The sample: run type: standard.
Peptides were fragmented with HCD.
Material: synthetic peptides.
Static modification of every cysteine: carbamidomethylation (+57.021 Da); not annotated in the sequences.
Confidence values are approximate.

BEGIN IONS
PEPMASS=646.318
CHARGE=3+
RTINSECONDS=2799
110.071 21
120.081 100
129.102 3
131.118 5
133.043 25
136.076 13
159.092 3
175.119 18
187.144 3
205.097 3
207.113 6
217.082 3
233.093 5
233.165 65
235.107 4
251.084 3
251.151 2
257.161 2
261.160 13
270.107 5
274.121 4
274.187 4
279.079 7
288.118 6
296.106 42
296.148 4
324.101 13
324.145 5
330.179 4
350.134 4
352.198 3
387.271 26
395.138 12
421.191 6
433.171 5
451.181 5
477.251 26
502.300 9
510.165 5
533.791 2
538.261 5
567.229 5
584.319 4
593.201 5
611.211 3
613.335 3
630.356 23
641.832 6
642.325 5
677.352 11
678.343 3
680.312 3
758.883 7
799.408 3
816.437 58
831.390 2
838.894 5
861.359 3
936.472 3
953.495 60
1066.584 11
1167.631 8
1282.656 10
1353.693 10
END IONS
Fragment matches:
- y1, 175.119
- y2, 274.187
- y3, 387.271
- y4, 502.300
- y5, 630.356
- y6, 816.437
- y7, 953.495
- y7^2, 477.251
- y8, 1066.584
- y8^2, 533.791
- y9, 1167.631
- y9^2, 584.319
- y10, 1282.656
- y10^2, 641.832
- y11, 1353.693
- y11^2, 677.352
- y12^2, 758.883
- y13^2, 838.894
- b2, 261.160
- b3, 421.191
- y2-NH3, 257.161
- y5-NH3, 613.335
- y6-NH3, 799.408
- y7-NH3, 936.472
- a2, 233.165
- internal YA-CO, 207.113
- internal DT, 217.082
- internal YA, 235.107
- internal IH, 251.151
- internal ADT-H2O, 270.107
- internal LC, 274.121
- internal ADT, 288.118
- internal CY-CO, 296.106
- internal HW-CO, 296.148
- internal CY, 324.101
- internal HW, 324.145
- internal YAD, 350.134
- internal TIH, 352.198
- internal CYA, 395.138
- internal YADT, 451.181
- internal CYAD, 510.165
- internal HWQD, 567.229
- H immonium, 110.071
- F immonium, 120.081
- C(cam) immonium, 133.043
- Y immonium, 136.076
- W immonium, 159.092
Best candidate: FLCYADTIHWQDIVR
How sure: 99%
Modifications: only the fixed ones
Neutral mass: 1935.932 Da
Order not shown by the fragments: F1-L2